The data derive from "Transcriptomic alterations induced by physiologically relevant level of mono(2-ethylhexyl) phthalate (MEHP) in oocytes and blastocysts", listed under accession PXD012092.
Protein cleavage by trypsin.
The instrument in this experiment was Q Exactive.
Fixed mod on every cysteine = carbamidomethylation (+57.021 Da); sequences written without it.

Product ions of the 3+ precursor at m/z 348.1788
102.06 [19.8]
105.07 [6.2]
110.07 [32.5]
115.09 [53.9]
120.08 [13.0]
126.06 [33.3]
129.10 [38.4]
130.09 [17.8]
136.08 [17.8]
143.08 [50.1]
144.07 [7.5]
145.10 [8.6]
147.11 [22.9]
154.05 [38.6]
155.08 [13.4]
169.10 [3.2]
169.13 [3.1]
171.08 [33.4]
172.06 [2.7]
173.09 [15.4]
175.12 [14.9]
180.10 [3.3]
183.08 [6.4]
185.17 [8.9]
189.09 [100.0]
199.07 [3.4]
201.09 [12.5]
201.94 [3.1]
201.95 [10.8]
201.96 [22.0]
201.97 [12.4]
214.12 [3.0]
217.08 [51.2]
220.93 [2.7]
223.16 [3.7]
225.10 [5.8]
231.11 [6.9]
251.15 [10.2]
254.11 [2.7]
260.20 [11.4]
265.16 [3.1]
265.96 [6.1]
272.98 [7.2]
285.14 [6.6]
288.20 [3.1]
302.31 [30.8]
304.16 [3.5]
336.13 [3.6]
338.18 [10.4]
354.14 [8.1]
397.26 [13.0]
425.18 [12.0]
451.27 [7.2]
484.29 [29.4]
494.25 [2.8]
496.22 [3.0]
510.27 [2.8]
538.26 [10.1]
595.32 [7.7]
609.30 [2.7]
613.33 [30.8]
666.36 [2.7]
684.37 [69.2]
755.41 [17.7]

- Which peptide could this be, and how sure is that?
  SEAAAESHLK, probability 0.99

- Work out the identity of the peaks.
  102.06 -> imm. E, 110.07 -> imm. H, 115.09 -> AA-CO internal, 129.10 -> y1-H2O+, 130.09 -> y1-NH3+, 143.08 -> AA internal, 147.11 -> y1+, 173.09 -> EA-CO internal, 183.08 -> EA-H2O internal, 189.09 -> a2+, 199.07 -> b2-H2O+, 201.09 -> EA internal, 214.12 -> AAA internal, 217.08 -> b2+, 223.16 -> HL-CO internal, 225.10 -> SH internal, 251.15 -> HL internal, 260.20 -> y2+, 336.13 -> ESH-H2O internal, 338.18 -> SHL internal, 354.14 -> ESH internal, 397.26 -> y3+, 425.18 -> AESH internal, 484.29 -> y4+, 595.32 -> y5-H2O+, 613.33 -> y5+, 666.36 -> y6-H2O+, 684.37 -> y6+, 755.41 -> y7+

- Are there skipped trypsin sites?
  No missed sites.

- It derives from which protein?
  Protein disulfide-isomerase A5 (PDIA5, Q2KIL5), residues 58 to 67.

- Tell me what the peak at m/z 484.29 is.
  What appears at m/z 484.29 is y4+, namely the last 4 residues (SHLK), charge 1+.